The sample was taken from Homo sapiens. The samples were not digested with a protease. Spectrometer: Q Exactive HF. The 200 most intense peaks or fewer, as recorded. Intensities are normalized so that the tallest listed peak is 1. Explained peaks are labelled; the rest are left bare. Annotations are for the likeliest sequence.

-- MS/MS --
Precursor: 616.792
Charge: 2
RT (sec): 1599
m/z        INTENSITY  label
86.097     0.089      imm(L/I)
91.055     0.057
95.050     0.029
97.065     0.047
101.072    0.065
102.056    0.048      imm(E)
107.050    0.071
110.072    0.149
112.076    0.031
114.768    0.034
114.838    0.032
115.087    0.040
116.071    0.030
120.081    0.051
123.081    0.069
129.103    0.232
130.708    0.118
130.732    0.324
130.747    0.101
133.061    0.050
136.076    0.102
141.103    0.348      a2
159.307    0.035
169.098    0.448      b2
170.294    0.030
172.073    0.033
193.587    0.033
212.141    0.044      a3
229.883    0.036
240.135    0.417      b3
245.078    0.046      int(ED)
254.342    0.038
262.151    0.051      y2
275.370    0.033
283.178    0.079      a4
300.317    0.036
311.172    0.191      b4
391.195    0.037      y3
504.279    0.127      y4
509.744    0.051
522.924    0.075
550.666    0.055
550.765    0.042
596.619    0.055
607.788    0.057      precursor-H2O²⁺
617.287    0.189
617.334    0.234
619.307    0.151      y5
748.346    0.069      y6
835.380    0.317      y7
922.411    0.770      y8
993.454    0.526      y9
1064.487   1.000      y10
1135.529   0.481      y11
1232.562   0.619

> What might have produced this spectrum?
PAAASSEDIERS [almost certain, 99%]